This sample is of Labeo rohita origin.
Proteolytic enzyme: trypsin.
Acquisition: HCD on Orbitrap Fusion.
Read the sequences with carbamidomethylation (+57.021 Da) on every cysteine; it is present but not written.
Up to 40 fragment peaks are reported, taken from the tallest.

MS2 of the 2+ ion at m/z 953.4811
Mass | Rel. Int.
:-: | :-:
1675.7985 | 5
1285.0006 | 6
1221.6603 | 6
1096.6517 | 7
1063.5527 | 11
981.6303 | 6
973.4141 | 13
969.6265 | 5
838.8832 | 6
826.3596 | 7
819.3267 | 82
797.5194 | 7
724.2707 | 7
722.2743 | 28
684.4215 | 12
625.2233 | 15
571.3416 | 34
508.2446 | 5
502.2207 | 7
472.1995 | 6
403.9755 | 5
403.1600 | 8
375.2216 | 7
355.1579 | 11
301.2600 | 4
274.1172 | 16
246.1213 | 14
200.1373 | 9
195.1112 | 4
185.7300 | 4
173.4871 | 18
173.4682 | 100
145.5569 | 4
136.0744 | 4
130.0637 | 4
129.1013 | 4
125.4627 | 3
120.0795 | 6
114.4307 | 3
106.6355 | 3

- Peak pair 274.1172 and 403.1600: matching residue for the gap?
  A difference of 129.0428 is observed; it matches glutamate (E), residue mass 129.0426.

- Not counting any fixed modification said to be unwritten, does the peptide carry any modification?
  The answer is no.

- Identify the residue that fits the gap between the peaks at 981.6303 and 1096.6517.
  The distance between the peaks is 115.0214, which fits the residue mass of aspartate (D), 115.0269.

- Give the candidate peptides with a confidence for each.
  SWEEDYDALLLPVLDK
Match confidence: confident

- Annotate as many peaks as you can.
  {"129.10": "y1-H2O", "136.07": "Y immonium", "246.12": "a2", "274.12": "b2", "375.22": "y3", "403.16": "b3", "571.34": "y5", "684.42": "y6", "797.52": "y7", "981.63": "y9", "1096.65": "y10"}

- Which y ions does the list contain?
  y3, y5, y6, y7, y9 and y10.

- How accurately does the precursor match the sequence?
  theoretical_mz=953.4777; error=+3.6 ppm.